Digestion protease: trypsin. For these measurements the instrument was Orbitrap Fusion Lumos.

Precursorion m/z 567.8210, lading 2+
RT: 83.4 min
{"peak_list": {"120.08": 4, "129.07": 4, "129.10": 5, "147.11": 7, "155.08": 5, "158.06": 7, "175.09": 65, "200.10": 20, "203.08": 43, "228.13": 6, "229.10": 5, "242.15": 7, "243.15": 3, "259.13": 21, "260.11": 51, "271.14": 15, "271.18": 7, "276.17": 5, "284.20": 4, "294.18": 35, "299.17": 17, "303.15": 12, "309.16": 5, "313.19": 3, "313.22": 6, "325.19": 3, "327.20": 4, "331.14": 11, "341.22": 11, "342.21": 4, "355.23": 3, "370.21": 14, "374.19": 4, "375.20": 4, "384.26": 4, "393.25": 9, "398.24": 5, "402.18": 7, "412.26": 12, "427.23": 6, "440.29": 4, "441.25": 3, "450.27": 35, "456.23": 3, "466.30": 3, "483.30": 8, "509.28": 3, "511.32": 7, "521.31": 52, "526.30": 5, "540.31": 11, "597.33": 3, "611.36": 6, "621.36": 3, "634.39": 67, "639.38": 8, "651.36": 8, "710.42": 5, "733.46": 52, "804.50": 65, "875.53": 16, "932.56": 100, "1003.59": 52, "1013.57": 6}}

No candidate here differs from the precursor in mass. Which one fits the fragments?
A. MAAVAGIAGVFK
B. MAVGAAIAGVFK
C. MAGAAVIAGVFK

Selected: C, MAGAAVIAGVFK. Match counts for b and y ions: 9 for A, 9 for B and 15 for C.

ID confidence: 99%
Peak identities: 120.08 = F immonium, 129.07 = internal AG, 129.10 = y1-H2O, 147.11 = y1, 175.09 = a2, 200.10 = internal AGA, 203.08 = b2, 228.13 = internal AGV, 242.15 = internal AAV, 260.11 = b3, 271.14 = internal AGAA, 276.17 = y2-H2O, 284.20 = internal AVI, 294.18 = y2, 299.17 = internal GAAV, 303.15 = a4, 331.14 = b4, 341.22 = internal VIAG, 355.23 = internal AAVI, 374.19 = a5, 375.20 = internal AGVF, 393.25 = y3, 402.18 = b5, 450.27 = y4, 521.31 = y5, 634.39 = y6, 733.46 = y7, 804.50 = y8, 875.53 = y9, 932.56 = y10, 1003.59 = y11